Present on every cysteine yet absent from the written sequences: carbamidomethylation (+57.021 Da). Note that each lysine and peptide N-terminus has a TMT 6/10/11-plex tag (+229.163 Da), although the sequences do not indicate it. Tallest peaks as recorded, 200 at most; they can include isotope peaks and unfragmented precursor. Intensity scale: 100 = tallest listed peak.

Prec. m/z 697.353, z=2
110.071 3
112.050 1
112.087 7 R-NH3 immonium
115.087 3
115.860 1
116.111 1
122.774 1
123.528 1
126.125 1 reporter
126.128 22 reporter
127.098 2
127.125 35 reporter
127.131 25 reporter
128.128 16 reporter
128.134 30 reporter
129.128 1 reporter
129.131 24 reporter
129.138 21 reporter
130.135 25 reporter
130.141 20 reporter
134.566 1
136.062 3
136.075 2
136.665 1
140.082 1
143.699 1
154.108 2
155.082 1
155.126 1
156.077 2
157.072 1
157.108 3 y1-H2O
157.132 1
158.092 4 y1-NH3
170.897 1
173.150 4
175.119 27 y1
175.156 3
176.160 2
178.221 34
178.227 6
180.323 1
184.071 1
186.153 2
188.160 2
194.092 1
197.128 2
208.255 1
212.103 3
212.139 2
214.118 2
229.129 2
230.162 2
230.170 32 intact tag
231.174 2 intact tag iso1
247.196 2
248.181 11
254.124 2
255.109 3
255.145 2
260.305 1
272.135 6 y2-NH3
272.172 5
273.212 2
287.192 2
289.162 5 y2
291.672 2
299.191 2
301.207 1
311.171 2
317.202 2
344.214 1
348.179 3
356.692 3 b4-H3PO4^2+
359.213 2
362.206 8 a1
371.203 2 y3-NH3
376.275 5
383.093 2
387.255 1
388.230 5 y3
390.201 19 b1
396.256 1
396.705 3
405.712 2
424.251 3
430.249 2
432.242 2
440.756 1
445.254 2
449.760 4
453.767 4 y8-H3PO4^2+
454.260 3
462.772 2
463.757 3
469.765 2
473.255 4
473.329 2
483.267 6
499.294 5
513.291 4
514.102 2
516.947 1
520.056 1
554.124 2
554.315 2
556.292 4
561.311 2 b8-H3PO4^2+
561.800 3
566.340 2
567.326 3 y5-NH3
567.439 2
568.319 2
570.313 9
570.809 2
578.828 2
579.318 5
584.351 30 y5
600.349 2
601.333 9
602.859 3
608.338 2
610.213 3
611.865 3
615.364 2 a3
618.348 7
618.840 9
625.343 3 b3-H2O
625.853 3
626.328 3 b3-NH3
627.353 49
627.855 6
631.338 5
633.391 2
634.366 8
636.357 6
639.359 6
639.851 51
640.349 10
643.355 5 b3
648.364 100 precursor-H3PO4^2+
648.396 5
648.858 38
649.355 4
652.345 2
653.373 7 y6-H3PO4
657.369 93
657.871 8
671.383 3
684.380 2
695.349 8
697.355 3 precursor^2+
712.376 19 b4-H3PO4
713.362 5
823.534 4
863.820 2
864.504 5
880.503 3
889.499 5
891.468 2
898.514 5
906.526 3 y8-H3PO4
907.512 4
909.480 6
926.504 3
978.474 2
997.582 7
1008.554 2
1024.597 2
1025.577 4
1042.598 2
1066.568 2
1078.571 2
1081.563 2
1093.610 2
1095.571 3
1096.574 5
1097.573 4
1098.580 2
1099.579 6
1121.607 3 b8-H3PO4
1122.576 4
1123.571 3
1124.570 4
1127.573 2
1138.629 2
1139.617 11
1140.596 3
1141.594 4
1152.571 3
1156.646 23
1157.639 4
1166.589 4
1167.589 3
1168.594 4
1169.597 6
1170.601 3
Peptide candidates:
* CPRS(ph)PVVNR, 99%
Molecular formula: C52[13C]4H98N18[15N]O18PS | Intensity explained: 41% | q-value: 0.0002 | Source protein: Integrator complex subunit 13 (IntS13, Q8QZV7) | Residues: 712-720 | Organism: Mus musculus | Observed mass: 1392.691 Da | Stretches of unproven order: P2-R3, P5-V6

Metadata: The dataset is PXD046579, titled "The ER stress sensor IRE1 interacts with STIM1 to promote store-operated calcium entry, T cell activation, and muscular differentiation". Derived from Mus musculus. Sample details: strain: mouse embryonic fibroblasts; material: cells; medium: 25 mM glucose medium; extract: Fe-NTA phosphopeptide enrichment; mixed genotypes: IRE1 knockout and IRE1 knockout with IRE1-HA re-expression. Proteins were proteolysed with trypsin. The spectra come from Orbitrap Fusion Lumos, and fragmentation was by HCD.